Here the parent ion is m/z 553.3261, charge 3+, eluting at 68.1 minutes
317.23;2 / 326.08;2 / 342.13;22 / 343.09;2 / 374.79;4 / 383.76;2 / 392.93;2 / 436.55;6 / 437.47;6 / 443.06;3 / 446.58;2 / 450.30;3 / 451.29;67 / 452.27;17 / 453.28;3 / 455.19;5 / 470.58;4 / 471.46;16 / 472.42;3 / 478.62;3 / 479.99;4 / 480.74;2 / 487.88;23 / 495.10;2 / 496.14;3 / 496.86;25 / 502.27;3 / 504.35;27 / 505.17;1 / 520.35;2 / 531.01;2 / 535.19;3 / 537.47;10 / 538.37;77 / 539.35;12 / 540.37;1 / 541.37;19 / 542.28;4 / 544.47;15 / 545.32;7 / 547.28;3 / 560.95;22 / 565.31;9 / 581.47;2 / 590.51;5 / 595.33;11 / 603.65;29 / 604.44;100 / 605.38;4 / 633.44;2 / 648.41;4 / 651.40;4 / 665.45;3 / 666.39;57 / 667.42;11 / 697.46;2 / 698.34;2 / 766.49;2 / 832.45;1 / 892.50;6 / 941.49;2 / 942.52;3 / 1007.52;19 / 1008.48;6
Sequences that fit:
1. (tmtpro)-FITPEDLSK(tmtpro) (99%)
Calculated monoisotopic mass: 1656.9584 Da | Backbone bonds with an ion: 6 of 8 | Source protein: Heat shock 70 kDa protein 4L (HSPA4L, O95757) | Protein positions: 642-650 | Organism: Homo sapiens | Precursor neutral mass: 1656.956 Da
Annotation:
451.29  y1
538.37  y2
651.40  y3
766.49  y4
383.76  y4^2
496.86  y6^2
565.31  b2
666.39  b3
892.50  b5
1007.52  b6
504.35  b6^2
560.95  b7^2
604.44  b8^2
487.88  y6-H2O^2
648.41  b3-H2O
539.35  y2 isotope
667.42  b3 isotope
1008.48  b6 isotope

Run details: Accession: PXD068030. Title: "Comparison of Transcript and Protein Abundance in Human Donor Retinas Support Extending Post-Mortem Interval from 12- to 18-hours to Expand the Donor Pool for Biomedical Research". Organism(s): Homo sapiens. Conditions of this sample: material: retina (macular punch inferior to fovea); mixed in multiplex: post-mortem interval 12 h and 18 h, 7 donors; fraction: high pH fraction 31% acetonitrile. Proteolytic enzyme: trypsin. Measured on Orbitrap Eclipse (CID). The fragment scans are low resolution (about ±0.5 m/z).